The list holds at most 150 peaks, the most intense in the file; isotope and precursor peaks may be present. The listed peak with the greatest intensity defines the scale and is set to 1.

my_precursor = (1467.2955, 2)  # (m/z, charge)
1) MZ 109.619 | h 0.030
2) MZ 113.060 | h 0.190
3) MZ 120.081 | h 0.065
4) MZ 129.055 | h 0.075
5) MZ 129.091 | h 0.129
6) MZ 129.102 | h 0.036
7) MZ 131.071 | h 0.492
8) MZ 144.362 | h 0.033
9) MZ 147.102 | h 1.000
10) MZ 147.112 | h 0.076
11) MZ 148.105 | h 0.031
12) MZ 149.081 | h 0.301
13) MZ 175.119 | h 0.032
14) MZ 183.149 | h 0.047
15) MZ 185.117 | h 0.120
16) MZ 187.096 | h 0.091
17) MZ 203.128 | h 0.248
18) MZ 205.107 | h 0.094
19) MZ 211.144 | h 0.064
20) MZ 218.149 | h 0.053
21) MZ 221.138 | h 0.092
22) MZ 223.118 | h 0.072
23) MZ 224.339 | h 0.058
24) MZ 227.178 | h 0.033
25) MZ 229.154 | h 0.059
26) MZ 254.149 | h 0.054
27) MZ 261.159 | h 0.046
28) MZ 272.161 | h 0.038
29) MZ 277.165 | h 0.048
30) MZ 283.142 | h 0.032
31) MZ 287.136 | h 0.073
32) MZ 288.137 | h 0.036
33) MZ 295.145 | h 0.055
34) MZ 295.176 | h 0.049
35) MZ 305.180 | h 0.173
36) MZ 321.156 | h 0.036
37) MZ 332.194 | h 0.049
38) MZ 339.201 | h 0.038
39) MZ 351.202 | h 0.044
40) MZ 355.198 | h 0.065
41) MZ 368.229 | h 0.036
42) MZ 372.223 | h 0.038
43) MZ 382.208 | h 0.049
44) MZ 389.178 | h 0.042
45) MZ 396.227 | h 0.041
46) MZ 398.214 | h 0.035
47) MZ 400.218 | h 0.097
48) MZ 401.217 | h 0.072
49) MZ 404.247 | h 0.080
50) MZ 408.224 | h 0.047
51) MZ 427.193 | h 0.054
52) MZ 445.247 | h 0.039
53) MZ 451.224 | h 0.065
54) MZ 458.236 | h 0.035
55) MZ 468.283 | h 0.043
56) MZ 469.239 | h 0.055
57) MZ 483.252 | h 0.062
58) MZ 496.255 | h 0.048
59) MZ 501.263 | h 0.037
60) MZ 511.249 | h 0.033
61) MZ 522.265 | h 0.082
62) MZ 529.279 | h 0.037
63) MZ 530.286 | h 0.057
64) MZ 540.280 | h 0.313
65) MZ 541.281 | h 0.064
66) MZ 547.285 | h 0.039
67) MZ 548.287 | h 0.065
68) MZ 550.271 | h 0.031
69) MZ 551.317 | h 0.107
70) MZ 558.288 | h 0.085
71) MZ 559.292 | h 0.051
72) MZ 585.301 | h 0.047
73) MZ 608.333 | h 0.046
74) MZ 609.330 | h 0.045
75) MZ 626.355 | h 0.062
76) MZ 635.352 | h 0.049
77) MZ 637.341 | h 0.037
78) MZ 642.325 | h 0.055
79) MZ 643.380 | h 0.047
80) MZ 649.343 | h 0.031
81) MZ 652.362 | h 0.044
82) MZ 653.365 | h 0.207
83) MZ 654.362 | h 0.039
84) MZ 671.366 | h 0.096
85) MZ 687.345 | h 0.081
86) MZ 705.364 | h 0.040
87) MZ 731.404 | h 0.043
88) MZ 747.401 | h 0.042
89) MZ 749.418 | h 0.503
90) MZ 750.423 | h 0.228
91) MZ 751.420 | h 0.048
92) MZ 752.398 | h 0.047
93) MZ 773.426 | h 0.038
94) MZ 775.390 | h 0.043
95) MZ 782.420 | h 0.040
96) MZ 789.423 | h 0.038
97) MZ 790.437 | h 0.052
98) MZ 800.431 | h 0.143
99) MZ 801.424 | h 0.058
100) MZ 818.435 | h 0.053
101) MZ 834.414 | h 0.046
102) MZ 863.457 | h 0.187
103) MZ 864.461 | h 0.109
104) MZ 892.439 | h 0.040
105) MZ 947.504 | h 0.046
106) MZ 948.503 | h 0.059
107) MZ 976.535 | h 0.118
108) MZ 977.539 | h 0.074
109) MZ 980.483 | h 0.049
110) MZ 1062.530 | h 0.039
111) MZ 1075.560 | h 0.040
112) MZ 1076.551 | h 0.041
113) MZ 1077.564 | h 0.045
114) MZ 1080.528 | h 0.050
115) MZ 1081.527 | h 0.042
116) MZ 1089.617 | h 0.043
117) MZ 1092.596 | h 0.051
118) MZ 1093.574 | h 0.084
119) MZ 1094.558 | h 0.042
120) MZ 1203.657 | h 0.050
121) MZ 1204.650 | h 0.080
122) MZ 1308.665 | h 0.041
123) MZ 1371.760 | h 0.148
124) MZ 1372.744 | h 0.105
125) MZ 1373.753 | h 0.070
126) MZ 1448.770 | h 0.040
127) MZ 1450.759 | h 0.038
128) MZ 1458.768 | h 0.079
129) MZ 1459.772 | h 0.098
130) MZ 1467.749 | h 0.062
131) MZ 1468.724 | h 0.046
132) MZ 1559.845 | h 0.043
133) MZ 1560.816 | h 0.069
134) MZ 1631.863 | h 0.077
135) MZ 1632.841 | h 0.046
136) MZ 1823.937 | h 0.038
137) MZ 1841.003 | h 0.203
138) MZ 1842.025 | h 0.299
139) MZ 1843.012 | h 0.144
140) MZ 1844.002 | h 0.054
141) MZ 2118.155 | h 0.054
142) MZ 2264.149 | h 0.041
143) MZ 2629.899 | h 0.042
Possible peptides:
1) LGTGASALFFQPLATSPANILNPTFVSAK | high
Elemental formula: C136H213N33O39 | Theoretical neutral mass: 2932.5698 Da | Precursor error: +2.3 ppm | Share of listed intensity explained: 38% | Measured neutral mass: 2932.576 Da
Labelled peaks: F immonium = 120.08; y1-H2O = 129.10; y1 = 147.11; y2 = 218.15; b3-H2O = 254.15; b3 = 272.16; int. GTGA = 287.14; y3 = 305.18; int. ALF = 332.19; int. QPL = 339.20; a5 = 372.22; b5-H2O = 382.21; b5 = 400.22; y4 = 404.25; int. LFF = 408.22; b6-H2O = 469.24; a7 = 530.29; b7-H2O = 540.28; b7-H2O 13C = 541.28; y5 = 551.32; b7 = 558.29; b7 13C = 559.29; y6 = 652.36; b8-H2O = 653.37; b8 = 671.37; y7-H2O = 731.40; y7 = 749.42; y7 13C = 750.42; y7 13C2 = 751.42; a9 = 790.44; b9-H2O = 800.43; b9 = 818.44; y8 = 863.46; y8 13C = 864.46; b10-H2O = 947.50; y9 = 976.54; y9 13C = 977.54; b11-H2O = 1075.56; b11-NH3 = 1076.55; y10 = 1089.62; b11 = 1093.57; y11 = 1203.66; y13 = 1371.76; y14 = 1458.77; y14 13C = 1459.77; y15 = 1559.85; y18 = 1841.00

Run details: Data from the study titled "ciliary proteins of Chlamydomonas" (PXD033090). Origin (species): Chlamydomonas reinhardtii. Experimental condition: strain: 21gr (CC-1690, mt+); genotype: wild type; material: cilia. Proteins were cut into peptides with trypsin. Which instrument and fragmentation? Q Exactive HF and HCD.